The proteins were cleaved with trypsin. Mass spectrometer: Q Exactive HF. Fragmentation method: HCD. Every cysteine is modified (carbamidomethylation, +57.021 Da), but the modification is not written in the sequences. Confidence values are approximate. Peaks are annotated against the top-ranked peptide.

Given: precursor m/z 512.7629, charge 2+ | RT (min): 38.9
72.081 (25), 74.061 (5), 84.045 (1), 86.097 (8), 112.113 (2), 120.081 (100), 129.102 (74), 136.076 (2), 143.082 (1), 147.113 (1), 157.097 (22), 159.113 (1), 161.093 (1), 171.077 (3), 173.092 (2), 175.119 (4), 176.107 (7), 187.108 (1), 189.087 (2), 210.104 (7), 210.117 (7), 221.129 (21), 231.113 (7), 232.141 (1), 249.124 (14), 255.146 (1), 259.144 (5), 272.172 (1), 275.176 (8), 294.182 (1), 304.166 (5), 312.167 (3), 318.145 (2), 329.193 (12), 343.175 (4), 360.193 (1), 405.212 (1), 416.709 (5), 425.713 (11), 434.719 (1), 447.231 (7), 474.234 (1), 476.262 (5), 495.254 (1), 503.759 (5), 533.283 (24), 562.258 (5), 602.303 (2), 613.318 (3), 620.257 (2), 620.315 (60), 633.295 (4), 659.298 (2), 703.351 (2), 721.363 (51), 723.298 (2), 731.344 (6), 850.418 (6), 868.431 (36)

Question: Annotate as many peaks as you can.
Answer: 175.12 is y1; 272.17 is y2; 329.19 is y3; 476.26 is y4; 533.28 is y5; 620.32 is y6; 721.36 is y7; 868.43 is y8; 434.72 is y8^2; 157.10 is b2; 304.17 is b3; 405.21 is b4; 255.15 is y2-17; 312.17 is y3-17; 602.30 is y6-18; 703.35 is y7-18; 425.71 is y8-18^2; 474.23 is b5-18; 129.10 is a2; 503.76 is precursor-18^2; 161.09 is int TS-28; 171.08 is int TS-18; 189.09 is int TS; 221.13 is int FT-28; 231.11 is int FT-18; 249.12 is int FT; 72.08 is Imm-V; 74.06 is Imm-T; 120.08 is Imm-F

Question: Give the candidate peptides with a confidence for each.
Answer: GVFTSGFGPR [0.99]

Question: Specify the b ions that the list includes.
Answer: b2, b3 and b4.

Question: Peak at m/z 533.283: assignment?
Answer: The peak at m/z 533.283 is the ion y5, which here means the last 5 residues (GFGPR), charge 1+.

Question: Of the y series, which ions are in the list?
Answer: y1, y2, y3, y4, y5, y6, y7 and y8.

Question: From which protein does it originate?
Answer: Lipoprotein NlpD (nlpD, P74517), residues 598 to 607.